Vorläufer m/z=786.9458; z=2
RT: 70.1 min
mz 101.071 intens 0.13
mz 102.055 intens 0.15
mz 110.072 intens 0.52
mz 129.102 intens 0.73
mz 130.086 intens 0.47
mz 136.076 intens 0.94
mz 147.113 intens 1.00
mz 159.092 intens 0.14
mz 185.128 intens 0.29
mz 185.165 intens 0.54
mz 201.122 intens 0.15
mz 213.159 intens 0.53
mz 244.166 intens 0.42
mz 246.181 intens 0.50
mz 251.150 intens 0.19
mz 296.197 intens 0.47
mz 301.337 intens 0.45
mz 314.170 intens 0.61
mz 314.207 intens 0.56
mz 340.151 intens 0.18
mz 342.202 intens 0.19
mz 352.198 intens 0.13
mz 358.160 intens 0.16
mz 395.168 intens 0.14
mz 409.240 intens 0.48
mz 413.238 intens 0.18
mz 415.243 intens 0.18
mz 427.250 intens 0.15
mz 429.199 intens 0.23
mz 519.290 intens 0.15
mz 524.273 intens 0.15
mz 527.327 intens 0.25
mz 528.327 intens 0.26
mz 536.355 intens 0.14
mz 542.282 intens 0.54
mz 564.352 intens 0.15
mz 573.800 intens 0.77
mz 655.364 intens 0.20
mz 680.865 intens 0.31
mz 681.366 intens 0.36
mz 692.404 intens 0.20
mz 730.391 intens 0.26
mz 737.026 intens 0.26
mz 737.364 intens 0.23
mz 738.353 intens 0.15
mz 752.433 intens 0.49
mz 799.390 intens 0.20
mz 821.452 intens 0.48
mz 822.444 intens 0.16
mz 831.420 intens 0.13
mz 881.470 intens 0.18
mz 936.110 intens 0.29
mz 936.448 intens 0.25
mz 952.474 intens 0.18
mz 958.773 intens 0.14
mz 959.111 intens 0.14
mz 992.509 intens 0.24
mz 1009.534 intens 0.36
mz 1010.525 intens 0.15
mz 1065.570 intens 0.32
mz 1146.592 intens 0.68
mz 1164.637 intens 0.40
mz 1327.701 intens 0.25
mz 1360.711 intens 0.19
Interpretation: IVTIHQEPFVYVK (very high)
Modified residues: none; Formula: C76H117N17O19; Monoisotopic mass: 1571.8712 Da; Error: +3.7 ppm; Share of listed intensity explained: 64%; Organism: Mus musculus; Measured neutral mass: 1571.877 Da; Order not fixed by the main ion series: I1-V2, P8-F9
Assignments: y1+ +K (147.113), y2+ +V (246.181), y3+ +Y (409.240), y6+ +PFV (752.433), y7+ +E (881.470), y8+ +Q (1009.534), y9+ +H (1146.592), y9++ (573.800), y11++ +TI (680.865), b2+ +IV (213.159), b3+ +T (314.207), b5+ +IH (564.352), b6+ +Q (692.404), b7+ +E (821.452), b9+ +PF (1065.570), b10+ +V (1164.637), b11+ +Y (1327.701), y1-H2O+ (129.102), y1-NH3+ (130.086), y8-NH3+ (992.509), b3-H2O+ (296.197), a2+ (185.165), a5+ (536.355), int(VT) (201.122), int(IH) (251.150), int(TIH) (352.198), int(HQE) (395.168), Q immonium (101.071), E immonium (102.055), H immonium (110.072), Y immonium (136.076), y11++ isotope (681.366)

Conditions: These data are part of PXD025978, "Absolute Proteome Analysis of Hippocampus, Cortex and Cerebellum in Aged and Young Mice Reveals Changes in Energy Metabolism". organism=Mus musculus. Sample conditions: strain: C57BL/10J; extract: SDS lysate, MED FASP LysC and trypsin digest. The enzyme used for digestion was trypsin. How were the spectra acquired? On Q Exactive HF, using HCD.